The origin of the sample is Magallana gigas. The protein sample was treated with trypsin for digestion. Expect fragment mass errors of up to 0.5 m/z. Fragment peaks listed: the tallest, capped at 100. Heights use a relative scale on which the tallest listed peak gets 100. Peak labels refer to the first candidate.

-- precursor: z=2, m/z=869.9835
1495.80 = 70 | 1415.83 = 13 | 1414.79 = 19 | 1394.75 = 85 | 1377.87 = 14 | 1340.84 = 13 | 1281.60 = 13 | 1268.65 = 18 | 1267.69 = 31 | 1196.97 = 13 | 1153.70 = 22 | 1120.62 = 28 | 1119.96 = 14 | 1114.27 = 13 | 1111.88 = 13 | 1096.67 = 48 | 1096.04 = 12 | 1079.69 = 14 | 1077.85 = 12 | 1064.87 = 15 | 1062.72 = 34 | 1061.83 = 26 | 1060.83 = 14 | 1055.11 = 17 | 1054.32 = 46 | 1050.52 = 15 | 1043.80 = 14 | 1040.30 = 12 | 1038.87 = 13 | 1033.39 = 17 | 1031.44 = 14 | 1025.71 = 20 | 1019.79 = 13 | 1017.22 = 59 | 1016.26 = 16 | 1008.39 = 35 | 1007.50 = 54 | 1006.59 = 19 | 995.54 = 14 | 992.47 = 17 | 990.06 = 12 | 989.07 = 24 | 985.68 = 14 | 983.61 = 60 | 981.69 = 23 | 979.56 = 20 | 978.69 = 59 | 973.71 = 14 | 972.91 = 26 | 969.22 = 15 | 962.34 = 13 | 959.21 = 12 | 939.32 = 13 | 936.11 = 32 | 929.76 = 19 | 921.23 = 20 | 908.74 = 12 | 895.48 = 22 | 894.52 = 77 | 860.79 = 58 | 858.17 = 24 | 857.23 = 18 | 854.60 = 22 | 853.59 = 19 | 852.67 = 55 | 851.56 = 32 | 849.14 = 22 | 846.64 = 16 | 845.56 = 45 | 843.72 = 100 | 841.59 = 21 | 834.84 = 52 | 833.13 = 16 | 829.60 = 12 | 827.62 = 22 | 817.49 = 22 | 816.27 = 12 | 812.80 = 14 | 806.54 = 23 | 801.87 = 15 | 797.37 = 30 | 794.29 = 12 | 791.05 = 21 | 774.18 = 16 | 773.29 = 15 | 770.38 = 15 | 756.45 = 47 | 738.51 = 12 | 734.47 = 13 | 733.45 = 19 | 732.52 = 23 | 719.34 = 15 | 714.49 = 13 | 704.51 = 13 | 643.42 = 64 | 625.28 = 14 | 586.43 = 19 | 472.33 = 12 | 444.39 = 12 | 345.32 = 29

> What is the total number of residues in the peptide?
Residue count: 16.

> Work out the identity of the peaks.
y3 +TPK: 345.32
y5 +QL: 586.43
y6 +G: 643.42
y9 +INL: 983.61
y10 +I: 1096.67
y12 +DE: 1340.84
b11: 1153.70
b13 +QL: 1394.75
b14 +T: 1495.80
b6-H2O: 625.28
y7-H2O or b7-H2O: 738.51
b7 or y7: 756.45
y15++ or a8: 841.59
y10-NH3 or b10-NH3: 1079.69
precursor-H2O++: 860.79

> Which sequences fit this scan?
GDILDEIINLGQLTPK
Confidence: 0.99

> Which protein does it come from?
Dynamin-like GTPase OPA1, mitochondrial (CGI_10012557, K1QAA1), residues 631 to 646 (other genes whose proteins hold it: 3).

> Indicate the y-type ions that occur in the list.
y3, y5, y6, y9, y10 and y12.

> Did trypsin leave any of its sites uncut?
There are none.

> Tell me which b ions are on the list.
b11, b13 and b14.